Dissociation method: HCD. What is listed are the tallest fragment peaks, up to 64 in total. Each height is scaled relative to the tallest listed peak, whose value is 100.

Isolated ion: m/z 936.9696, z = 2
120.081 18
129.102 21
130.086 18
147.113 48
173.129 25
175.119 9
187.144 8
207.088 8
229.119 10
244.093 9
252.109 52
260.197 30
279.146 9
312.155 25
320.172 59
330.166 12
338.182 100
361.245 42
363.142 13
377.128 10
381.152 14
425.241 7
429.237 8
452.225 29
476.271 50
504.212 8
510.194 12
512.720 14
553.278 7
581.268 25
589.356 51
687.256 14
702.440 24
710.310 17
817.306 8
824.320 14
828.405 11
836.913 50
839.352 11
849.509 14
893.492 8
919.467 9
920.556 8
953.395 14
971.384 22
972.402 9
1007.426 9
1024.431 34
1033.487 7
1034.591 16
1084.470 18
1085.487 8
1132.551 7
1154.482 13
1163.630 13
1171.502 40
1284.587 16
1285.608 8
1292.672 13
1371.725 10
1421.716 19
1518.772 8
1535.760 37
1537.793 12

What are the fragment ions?
y1 147.11 | y2 260.20 | y3 361.25 | y4 476.27 | y5 589.36 | y6 702.44 | y7 849.51 | y9 1034.59 | y10 1163.63 | y11 1292.67 | y12 1421.72 | y13 1535.76 | y14²⁺ 836.91 | b3 338.18 | b4 452.23 | b5 581.27 | b6 710.31 | b7 839.35 | b8 953.40 | b9 1024.43 | b9²⁺ 512.72 | b10 1171.50 | b11 1284.59 | y1-H2O 129.10 | y1-NH3 130.09 | y14-NH3²⁺ 828.41 | b3-H2O 320.17 | b9-NH3²⁺ 504.21 | b10-NH3 1154.48 | a2 173.13 | internal LD 229.12 | internal NE 244.09 | internal HN 252.11 | internal LDT-H2O 312.16 | internal LDT 330.17 | internal HNE-H2O 363.14 | internal HNE 381.15 | internal HNEE 510.19 | F immonium 120.08

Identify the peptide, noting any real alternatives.
SIHNEEENAFILDTLK
Chance of being right: 99%
Lower-ranked matches: none

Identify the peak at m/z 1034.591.
The signal at m/z 1034.591 is annotated y9: the last 9 residues (NAFILDTLK), charge 1+.

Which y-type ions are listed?
y1, y2, y3, y4, y5, y6, y7, y9, y10, y11, y12, y13 and y14.